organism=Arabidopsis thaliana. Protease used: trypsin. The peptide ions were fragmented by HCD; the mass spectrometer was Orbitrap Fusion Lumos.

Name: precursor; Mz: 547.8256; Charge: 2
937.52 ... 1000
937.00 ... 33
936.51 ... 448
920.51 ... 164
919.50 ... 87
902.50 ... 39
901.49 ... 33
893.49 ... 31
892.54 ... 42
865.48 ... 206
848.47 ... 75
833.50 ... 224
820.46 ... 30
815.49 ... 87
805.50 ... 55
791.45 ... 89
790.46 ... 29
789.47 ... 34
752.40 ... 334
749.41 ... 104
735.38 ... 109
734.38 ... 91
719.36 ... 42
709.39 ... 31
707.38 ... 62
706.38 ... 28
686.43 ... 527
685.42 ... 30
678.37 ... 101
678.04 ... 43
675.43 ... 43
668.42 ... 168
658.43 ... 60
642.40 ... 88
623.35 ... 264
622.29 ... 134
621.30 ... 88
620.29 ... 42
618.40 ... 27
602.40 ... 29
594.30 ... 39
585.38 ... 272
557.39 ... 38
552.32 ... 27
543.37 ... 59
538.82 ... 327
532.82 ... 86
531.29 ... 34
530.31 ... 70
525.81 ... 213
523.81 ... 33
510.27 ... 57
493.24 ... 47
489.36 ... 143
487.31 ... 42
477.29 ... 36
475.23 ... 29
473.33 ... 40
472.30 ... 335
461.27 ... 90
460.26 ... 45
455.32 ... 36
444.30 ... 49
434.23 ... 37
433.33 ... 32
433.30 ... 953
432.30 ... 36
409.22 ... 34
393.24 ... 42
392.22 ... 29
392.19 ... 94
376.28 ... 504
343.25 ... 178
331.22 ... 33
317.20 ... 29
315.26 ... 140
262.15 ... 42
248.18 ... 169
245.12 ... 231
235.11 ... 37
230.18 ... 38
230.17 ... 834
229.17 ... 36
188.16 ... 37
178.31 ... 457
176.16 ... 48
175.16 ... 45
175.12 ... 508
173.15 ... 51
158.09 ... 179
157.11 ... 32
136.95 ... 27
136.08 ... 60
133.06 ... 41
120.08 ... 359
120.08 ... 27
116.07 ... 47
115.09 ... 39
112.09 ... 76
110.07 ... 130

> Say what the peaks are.
- y1 +R, 175.12
- y2 +S, 262.15
- y3 +F, 409.22
- y4 +T, 510.27
- y5 +L, 623.35
- y6 +E, 752.40
- b1 +[TMT6plex]-I, 343.25
- b2 +E, 472.30
- b3 +L, 585.38
- b4 +T, 686.43
- b5 +F, 833.50
- y1-H2O, 157.11
- y1-NH3, 158.09
- y2-NH3, 245.12
- y3-NH3, 392.19
- y4-NH3, 493.24
- y6-H2O, 734.38
- b4-H2O, 668.42
- b5-H2O, 815.49
- a1, 315.26
- a2, 444.30
- a3, 557.39
- a4, 658.43
- a5, 805.50
- precursor-H2O++, 538.82
- immonium R-NH3, 112.09
- immonium F, 120.08
- cleaved tag, 230.17

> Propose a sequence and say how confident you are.
1. [TMT6plex]-IELTFSR, secure, 99%

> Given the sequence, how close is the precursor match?
Calculated m/z 547.8240 implies an error of +2.9 ppm.

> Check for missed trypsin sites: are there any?
Missed cleavages: none.